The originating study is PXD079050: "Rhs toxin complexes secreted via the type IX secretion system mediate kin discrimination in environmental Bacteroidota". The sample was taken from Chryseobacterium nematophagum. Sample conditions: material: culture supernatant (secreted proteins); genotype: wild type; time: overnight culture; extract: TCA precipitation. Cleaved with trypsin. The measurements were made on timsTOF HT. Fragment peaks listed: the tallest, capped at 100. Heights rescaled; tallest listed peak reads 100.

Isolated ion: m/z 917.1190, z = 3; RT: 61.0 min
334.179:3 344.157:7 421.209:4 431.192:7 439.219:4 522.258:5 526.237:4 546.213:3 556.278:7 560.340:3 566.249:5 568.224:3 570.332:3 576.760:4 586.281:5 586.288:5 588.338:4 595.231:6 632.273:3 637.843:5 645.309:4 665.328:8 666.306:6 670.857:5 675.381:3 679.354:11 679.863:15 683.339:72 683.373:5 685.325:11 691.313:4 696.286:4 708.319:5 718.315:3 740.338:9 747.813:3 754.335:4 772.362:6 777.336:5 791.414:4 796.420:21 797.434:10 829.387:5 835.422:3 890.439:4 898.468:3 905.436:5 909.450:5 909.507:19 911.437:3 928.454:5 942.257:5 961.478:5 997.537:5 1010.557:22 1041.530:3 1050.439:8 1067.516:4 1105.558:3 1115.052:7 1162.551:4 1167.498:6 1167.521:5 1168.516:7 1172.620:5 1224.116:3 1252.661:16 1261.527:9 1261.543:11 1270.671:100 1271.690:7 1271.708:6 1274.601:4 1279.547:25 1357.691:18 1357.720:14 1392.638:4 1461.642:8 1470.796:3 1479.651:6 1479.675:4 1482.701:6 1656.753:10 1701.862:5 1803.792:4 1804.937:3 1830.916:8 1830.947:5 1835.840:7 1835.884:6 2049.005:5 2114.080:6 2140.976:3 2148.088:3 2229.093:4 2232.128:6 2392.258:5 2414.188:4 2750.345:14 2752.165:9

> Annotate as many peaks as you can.
y3+ +EYK 439.219; y4+ +F 586.288; y5+ +P 683.339; y6+ +L 796.420; y7+ +L 909.507; y8+ +T 1010.557; y10+ +PY 1270.671; y11+ +S 1357.691; y11++ 679.354; y12+ +I 1470.796; b3+ +LGY 334.179; b4+ +S 421.209; b6+ +YT 685.325; b7+ +S 772.362; b9+ +YD 1050.439; b11+ +TQ 1279.547; b12+ +I 1392.638; b13+ +S 1479.675; y5-H2O+ 665.328; y5-NH3+ 666.306; y10-H2O+ 1252.661; y13-NH3++ 791.414; y18-H2O+ 2148.088; b7-H2O+ 754.335; b11-H2O+ 1261.543; b13-H2O+ 1461.642; b18-H2O+ 2049.005; parent-NH3+++ 911.437; PYTLL internal 588.338

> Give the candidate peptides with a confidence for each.
LGYSYTSYDTQISPYTLLPFEYK
Probability: 99%

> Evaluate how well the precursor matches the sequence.
Theoretical m/z 917.1143; mass error +5.1 ppm.

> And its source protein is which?
Uncharacterized protein (D1631_02010, A0A3M7TCP8), residues 222 to 244 (shared; other genes: 1).

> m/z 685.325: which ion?
The peak at m/z 685.325 is the ion b6+, which here means the first 6 residues (LGYSYT), charge 1+.